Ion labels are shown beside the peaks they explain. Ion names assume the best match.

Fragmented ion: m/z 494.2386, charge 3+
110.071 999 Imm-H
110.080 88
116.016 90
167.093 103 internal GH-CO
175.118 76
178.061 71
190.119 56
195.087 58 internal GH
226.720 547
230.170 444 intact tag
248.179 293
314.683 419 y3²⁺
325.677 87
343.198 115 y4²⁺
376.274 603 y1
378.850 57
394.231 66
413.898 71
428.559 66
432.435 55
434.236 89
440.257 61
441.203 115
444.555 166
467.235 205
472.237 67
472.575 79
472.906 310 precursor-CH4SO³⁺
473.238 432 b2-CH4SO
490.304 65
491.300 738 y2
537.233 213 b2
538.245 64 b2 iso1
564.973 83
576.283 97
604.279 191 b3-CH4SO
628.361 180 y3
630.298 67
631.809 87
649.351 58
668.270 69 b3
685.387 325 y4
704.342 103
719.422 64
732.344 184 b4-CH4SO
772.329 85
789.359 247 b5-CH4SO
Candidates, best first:
1. [TMT6plex]-M[Oxidation]C[Carbamidomethyl]MQGHDK[TMT6plex] - 0.98
PTMs: a TMT 6/10/11-plex tag on the N-terminus, oxidation on M1, carbamidomethylation on C2 and a TMT 6/10/11-plex tag on K8 | Elemental formula: C54[13C]8H103N15[15N]2O18S3 | Calculated monoisotopic mass: 1479.7038 Da | Error: -6.6 ppm | Cleavages seen: 6 of 7 | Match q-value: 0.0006 | Residues the ladder does not order: M1-C2

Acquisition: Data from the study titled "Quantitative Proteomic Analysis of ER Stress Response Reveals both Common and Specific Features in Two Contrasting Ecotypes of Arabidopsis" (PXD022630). Species of origin: Arabidopsis thaliana. The sample: material: whole seedlings. Digestion: trypsin. The peptide ions were fragmented by HCD; the mass spectrometer was Q Exactive.